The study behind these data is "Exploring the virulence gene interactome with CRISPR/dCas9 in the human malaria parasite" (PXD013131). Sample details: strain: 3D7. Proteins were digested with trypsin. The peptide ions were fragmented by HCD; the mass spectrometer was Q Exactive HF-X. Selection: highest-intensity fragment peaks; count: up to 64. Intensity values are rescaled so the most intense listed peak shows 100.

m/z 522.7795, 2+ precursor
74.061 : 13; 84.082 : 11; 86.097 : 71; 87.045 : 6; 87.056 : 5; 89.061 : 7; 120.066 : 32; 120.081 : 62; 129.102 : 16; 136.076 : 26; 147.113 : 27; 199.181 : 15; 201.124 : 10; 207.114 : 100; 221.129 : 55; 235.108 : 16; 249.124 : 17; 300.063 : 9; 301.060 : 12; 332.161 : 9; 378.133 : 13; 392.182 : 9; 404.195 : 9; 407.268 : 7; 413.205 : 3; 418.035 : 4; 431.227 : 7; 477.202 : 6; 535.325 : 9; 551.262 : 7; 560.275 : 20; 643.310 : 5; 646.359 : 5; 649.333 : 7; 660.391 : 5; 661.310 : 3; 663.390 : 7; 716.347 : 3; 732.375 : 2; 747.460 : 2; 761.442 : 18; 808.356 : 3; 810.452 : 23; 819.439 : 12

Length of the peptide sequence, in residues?
The peptide has 8 residues.

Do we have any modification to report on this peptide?
None.

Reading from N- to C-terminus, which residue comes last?
It is lysine (K).

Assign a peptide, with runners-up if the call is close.
SFFQQFIK
Probability correct: 99%

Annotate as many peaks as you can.
84.082: K-NH3 immonium
86.097: L/I immonium
120.081: F immonium
129.102: y1-H2O
147.113: y1
207.114: a2
235.108: b2
404.195: int(FQQ)
407.268: y3
535.325: y4
551.262: int(FFQQ)
646.359: y5-NH3
663.390: y5
810.452: y6

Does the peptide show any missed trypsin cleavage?
Missed sites: 0.

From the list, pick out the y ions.
y1, y3, y4, y5 and y6.

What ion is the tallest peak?
m/z 207.114 = a2; the first 2 residues (SF), charge 1+, minus CO.

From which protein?
Uncharacterized protein (PF3D7_0108300, Q8I259), residues 847 to 854.